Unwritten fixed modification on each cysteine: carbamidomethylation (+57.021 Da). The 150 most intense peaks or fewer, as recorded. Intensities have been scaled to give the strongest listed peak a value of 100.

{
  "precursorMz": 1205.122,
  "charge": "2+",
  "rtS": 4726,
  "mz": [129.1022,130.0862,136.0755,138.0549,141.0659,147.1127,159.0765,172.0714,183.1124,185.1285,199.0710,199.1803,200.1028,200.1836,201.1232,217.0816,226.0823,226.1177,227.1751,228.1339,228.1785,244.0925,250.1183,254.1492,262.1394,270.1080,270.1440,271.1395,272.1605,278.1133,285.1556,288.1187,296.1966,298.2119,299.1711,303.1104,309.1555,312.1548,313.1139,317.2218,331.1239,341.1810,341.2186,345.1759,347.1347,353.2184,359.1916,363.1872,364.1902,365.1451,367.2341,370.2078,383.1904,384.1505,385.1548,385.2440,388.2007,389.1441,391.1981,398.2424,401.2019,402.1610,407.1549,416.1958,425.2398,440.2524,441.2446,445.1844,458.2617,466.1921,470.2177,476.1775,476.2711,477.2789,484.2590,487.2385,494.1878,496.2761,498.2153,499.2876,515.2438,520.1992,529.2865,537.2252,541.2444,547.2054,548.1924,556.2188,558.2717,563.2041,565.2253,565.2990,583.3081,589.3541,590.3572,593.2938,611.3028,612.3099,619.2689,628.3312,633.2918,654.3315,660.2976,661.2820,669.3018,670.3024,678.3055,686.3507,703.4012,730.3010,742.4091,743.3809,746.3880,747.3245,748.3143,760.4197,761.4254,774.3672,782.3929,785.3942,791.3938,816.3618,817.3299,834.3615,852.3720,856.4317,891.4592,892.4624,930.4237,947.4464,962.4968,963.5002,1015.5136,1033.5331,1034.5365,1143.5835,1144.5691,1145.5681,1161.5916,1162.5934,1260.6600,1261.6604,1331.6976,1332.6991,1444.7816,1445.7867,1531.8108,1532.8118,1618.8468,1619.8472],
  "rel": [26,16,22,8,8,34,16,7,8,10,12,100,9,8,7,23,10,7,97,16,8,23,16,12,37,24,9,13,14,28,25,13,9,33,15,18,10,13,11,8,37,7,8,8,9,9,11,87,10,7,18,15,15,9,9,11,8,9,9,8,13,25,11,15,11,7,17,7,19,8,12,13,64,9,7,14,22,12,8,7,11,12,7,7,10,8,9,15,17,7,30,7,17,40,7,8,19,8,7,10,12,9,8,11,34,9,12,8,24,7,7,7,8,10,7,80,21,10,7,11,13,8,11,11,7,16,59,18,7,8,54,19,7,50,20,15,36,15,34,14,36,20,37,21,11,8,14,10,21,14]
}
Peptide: LIASENYSSLAVQAAMGNLLTDK
Estimated confidence: confident, 99%
Modifications: none; Formula: C104H173N27O36S; Calculated mass: 2408.2257 Da; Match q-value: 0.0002; Taxon: Treponema denticola; Order not shown by the fragments: E5-N6
Peak identities: y1 147.1127 | y2 262.1394 | y3 363.1872 | y4 476.2711 | y5 589.3541 | y6 703.4012 | y7 760.4197 | y8 891.4592 | y9 962.4968 | y10 1033.5331 | y11 1161.5916 | y12 1260.6600 | y13 1331.6976 | y14 1444.7816 | y15 1531.8108 | y16 1618.8468 | b2 227.1751 | b3 298.2119 | b4 385.2440 | b6 628.3312 | b7 791.3938 | y1-H2O 129.1022 | y1-NH3 130.0862 | y3-H2O 345.1759 | y4-H2O 458.2617 | y7-H2O 742.4091 | y10-H2O 1015.5136 | y11-H2O 1143.5835 | y11-NH3 1144.5691 | b4-H2O 367.2341 | b5-H2O 496.2761 | b6-NH3 611.3028 | b7-NH3 774.3672 | b9-H2O 947.4464 | a2 199.1803 | internal AS-H2O 141.0659 | internal AS 159.0765 | internal GN 172.0714 | internal SL-H2O 183.1124 | internal IA 185.1285 | internal SE-H2O 199.0710 | internal QA 200.1028 | internal SL 201.1232 | internal SE 217.0816 | internal EN-H2O 226.0823 | internal VQ 228.1339 | internal EN 244.0925 | internal NY-CO 250.1183 | internal IAS-H2O 254.1492 | internal ASE-H2O 270.1080 | internal QAA 271.1395 | internal IAS 272.1605 | internal NY 278.1133 | internal GNL 285.1556 | internal ASE 288.1187 | internal AVQ 299.1711 | internal MGN 303.1104 | internal SEN-H2O 313.1139 | internal SEN 331.1239 | internal NLL 341.2186 | internal NYS-H2O 347.1347 | internal SSLA 359.1916 | internal NYS 365.1451 | internal AVQA 370.2078 | internal ENY-H2O 389.1441 | internal GNLL 398.2424 | internal IASE 401.2019 | internal ASEN 402.1610 | internal ENY 407.1549 | internal MGNL 416.1958 | internal SENY 494.1878 | Y immonium 136.0755 | a2 13C 200.1836 | b2 13C 228.1785 | y3 13C 364.1902 | y4 13C 477.2789 | y5 13C 590.3572 | b6-NH3 13C 612.3099 | y7 13C 761.4254 | y8 13C 892.4624 | y9 13C 963.5002 | y10 13C 1034.5365 | y11-NH3 13C 1145.5681 | y11 13C 1162.5934 | y12 13C 1261.6604 | y13 13C 1332.6991 | y14 13C 1445.7867 | y15 13C 1532.8118 | y16 13C 1619.8472

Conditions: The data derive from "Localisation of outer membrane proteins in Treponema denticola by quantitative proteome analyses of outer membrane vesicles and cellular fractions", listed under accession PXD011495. The material is from Treponema denticola ATCC 35405. Conditions of this sample: strain: ATCC 35405. Proteins were cut into peptides with trypsin. Spectra were acquired on Q Exactive.